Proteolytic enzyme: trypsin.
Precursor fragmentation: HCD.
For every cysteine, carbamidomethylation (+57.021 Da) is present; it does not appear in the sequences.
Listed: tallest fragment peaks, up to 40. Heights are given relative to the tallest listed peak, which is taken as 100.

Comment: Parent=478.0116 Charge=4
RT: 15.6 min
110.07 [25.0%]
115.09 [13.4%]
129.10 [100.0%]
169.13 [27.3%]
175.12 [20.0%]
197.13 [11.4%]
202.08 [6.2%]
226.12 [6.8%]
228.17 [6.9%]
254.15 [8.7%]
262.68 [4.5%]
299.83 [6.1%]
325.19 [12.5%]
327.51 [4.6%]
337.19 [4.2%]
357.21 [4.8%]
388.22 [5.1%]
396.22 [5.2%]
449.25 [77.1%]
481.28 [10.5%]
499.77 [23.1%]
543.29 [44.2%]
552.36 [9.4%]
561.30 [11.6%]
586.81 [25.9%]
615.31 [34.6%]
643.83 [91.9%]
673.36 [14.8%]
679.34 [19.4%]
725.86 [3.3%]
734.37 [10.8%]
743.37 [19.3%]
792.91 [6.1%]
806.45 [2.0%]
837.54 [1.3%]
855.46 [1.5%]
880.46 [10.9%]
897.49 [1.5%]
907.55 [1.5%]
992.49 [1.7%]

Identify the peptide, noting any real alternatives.
VKPVGAAGGSSTPSPRPSTR
Certainty: 99%
Other possibilities: none

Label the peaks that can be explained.
643.83: y13^2, 449.25: y8^2, 543.29: y10^2, 615.31: y12^2, 169.13: internal PV-CO, 586.81: y11^2, 499.77: y9^2, 175.12: y1, 679.34: y14^2, 743.37: y16^2, 325.19: internal PVGA, 561.30: y18^3, 197.13: internal PV, 880.46: y8-NH3, 734.37: y16-H2O^2, 552.36: b6, 254.15: internal PVG, 228.17: b2, 202.08: internal GGS, 299.83: y8^3, 792.91: y17^2, 396.22: internal PVGAA, 357.21: y6^2, 806.45: b10-H2O, 897.49: y8

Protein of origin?
Killer cell lectin-like receptor subfamily G member 2 (KLRG2, A4D1S0), residues 130 to 149.

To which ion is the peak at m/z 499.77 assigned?
m/z 499.77 = y9^2; the last 9 residues (TPSPRPSTR), charge 2+.